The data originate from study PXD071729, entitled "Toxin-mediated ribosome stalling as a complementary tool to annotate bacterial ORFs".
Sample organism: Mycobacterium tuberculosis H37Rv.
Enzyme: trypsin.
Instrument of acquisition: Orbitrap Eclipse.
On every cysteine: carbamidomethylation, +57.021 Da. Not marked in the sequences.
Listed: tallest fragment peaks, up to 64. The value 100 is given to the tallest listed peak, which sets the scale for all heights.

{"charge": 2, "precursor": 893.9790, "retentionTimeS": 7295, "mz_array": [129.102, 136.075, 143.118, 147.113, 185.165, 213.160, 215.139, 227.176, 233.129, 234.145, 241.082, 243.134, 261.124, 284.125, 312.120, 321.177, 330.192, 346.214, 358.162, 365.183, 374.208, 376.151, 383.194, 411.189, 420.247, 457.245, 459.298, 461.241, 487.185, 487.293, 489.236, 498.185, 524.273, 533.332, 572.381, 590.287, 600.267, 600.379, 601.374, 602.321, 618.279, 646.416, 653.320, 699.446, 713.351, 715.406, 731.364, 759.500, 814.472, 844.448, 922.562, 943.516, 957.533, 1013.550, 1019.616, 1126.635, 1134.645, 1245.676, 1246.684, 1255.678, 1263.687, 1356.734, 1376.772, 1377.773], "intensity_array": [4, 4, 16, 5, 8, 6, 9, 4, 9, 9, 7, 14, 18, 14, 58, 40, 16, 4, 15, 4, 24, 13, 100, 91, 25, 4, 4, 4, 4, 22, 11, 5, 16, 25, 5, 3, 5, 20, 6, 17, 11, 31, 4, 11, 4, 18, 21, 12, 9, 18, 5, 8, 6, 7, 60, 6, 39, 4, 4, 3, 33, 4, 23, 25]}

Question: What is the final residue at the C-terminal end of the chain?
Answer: Lysine [K].

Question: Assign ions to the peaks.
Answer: y1-H2O at 129.102 | Imm-Y at 136.075 | y1 at 147.113 | int VL-CO at 185.165 | int VL at 213.160 | int LE-CO at 215.139 | int IL at 227.176 | int PY-CO at 233.129 | y2 at 234.145 | b2 at 241.082 | int LE at 243.134 | int PY at 261.124 | a3 at 284.125 | b3 at 312.120 | y3 at 321.177 | int LED at 358.162 | int PYI at 374.208 | int DPY at 376.151 | a4 at 383.194 | b4 at 411.189 | y4 at 420.247 | int PYIL at 487.293 | int DPYI at 489.236 | b5 at 524.273 | y5 at 533.332 | int PYILL at 600.379 | y6 at 646.416 | b6 at 653.320 | int PYILLV at 699.446 | y7 at 759.500 | y8 at 922.562 | y9 at 1019.616 | y10 at 1134.645 | y11-H2O at 1245.676 | y11-H2O M+1 at 1246.684 | y11 at 1263.687 | y12 at 1376.772 | y12 M+1 at 1377.773

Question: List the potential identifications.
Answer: [Gln->pyro-Glu]-QEAVLEDPYILLVSSK
Reliability: 0.99
Lower-ranked matches: none close

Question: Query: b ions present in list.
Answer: b2, b3, b4, b5 and b6.

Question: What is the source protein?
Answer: Chaperonin GroEL 2 (groEL2, P9WPE7), residues 209 to 224.

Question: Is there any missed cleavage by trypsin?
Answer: There are none.